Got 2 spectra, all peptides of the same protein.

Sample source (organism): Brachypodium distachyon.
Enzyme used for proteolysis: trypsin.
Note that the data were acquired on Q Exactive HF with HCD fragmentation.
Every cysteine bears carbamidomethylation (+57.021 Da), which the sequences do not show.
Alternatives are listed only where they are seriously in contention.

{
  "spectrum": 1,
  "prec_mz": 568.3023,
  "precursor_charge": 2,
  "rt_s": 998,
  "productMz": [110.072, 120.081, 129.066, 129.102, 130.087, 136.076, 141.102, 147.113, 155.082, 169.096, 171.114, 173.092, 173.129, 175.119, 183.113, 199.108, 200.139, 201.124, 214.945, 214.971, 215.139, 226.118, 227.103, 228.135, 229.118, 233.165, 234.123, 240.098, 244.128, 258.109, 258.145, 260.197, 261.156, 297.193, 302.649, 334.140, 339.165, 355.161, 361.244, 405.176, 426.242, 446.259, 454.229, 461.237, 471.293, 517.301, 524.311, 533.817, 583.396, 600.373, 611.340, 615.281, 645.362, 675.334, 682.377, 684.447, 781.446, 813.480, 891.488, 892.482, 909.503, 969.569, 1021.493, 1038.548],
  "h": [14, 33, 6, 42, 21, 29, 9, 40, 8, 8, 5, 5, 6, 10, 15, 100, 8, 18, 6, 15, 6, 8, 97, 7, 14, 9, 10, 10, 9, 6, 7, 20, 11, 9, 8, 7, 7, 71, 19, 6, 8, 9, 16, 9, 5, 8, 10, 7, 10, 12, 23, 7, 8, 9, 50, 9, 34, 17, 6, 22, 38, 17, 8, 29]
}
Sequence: PEQVASYTLK [0.99]
Annotated peaks:
- y1-H2O, 129.102
- y1-NH3, 130.087
- imm. Y, 136.076
- y1, 147.113
- int(VA), 171.114
- a2, 199.108
- int(QV-CO), 200.139
- int(TL), 215.139
- b2, 227.103
- int(QV), 228.135
- int(EQ-H2O), 240.098
- int(EQ), 258.109
- int(VAS), 258.145
- y2, 260.197
- b3, 355.161
- y3, 361.244
- b4, 454.229
- y4, 524.311
- y5, 611.340
- y6, 682.377
- y7, 781.446
- y8-H2O, 891.488
- y8-NH3, 892.482
- y8, 909.503
- y9, 1038.548

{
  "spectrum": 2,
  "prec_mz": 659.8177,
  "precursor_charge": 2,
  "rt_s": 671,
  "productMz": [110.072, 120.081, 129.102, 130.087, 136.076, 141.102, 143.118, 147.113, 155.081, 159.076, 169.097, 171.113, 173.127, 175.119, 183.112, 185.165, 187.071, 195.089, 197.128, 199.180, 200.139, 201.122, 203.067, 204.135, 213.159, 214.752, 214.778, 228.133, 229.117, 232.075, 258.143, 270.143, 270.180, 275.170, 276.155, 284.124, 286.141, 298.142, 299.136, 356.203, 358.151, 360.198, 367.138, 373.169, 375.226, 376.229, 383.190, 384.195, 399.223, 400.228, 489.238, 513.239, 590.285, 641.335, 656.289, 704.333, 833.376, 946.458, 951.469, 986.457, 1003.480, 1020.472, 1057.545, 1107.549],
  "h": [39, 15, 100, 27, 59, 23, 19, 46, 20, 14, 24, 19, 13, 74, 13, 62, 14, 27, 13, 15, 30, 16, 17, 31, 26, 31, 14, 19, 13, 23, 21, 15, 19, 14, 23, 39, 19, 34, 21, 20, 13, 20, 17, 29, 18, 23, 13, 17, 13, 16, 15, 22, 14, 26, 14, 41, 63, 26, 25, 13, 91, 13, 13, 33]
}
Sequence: DSIGLENTEANR [0.99]
Annotated peaks:
- y1, 175.119
- b2, 203.067
- int(SIG), 258.143
- b3-H2O, 298.142
- y3, 360.198
- b4, 373.169
- y4, 489.238
- y5, 590.285
- y6, 704.333
- y7, 833.376
- y8, 946.458
- y9-NH3, 986.457
- y9, 1003.480

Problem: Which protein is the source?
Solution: Fructose-bisphosphate aldolase (LOC100836194, I1IN47).

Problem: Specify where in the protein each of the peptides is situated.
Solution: DSIGLENTEANR (74-85), PEQVASYTLK (273-282).

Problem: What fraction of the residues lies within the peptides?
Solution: 22 of 388 amino acid residues (6%).